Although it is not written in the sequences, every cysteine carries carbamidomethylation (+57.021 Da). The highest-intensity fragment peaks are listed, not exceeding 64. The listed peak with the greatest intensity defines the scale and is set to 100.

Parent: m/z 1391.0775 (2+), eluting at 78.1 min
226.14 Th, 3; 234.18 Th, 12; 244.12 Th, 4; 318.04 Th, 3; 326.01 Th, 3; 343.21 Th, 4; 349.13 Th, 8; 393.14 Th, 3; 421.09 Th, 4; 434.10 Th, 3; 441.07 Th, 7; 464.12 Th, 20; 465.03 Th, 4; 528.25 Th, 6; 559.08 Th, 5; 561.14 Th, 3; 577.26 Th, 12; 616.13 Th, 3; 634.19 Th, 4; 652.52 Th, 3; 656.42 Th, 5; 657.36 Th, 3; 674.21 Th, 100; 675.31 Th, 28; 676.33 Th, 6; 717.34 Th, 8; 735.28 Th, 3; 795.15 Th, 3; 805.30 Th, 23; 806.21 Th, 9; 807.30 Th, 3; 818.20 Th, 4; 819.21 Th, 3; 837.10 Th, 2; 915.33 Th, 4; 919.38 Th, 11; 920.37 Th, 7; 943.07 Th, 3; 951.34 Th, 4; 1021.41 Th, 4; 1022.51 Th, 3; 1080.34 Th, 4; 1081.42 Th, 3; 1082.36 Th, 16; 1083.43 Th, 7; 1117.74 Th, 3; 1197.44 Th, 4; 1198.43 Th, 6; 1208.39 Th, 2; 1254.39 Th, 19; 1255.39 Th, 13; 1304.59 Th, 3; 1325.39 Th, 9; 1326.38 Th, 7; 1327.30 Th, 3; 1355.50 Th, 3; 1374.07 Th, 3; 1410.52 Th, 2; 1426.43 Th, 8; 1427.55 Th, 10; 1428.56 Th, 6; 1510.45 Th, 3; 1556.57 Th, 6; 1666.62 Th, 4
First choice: GVSMSDGTTDFQETAGDYNMPIDDSK [secure, 99%]
Modifications: none
Bond coverage: 15 of 25
Protein: ABC transporter, substrate-binding protein, family 5 (HMPREF0389_00804, D6GQ29)
Organism: Filifactor alocis
Measured neutral mass: 2780.140 Da
Residues whose order the peaks leave open: G1-S3, M4-G7, T9-D10, F11-E13, P21-I22, S25-K26
Interpreted peaks: y6 at 674.21 | y6 isotope at 675.31 | y7 at 805.30 | y4 at 464.12 | y11 at 1254.39 | y9 at 1082.36 | y11 isotope at 1255.39 | y5 or b6 at 577.26 | y2 at 234.18 | y8 at 919.38 | y12 at 1325.39 | y7 isotope at 806.21 | y13 at 1426.43 | b8-H2O at 717.34 | y3 at 349.13 | y8 isotope at 920.37 | y9 isotope at 1083.43 | y12 isotope at 1326.38 | a12 at 1198.43 | a16 at 1556.57 | y10 at 1197.44 | b10 at 951.34 | y4 isotope at 465.03 | y15-NH3 at 1666.62 | b3 at 244.12 | b11-H2O at 1080.34 | b7 at 634.19 | b9-H2O at 818.20 | b8 at 735.28 | b3-H2O at 226.14 | b13 at 1355.50 | a5 at 434.10 | b15-NH3 at 1510.45 | b7-H2O at 616.13 | b12-H2O at 1208.39

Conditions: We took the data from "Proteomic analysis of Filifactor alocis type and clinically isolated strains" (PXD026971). The biological material was derived from Filifactor alocis. The study compares the whole proteomes of a Filifactor alocis reference strain and nine clinical oral isolates by label-free quantification, in triplicate cultures per strain. Strains carrying the RTX toxin gene ftxA are compared with strains lacking it. Sample conditions: material: cells; medium: fastidious anaerobe agar; time: 3 days; extract: tryptic digest (PreOmics iST). Peptides were generated by digestion with trypsin. The instrument was Orbitrap Fusion, and the fragmentation method was HCD. MS2 resolution: low (0.5 m/z tolerance).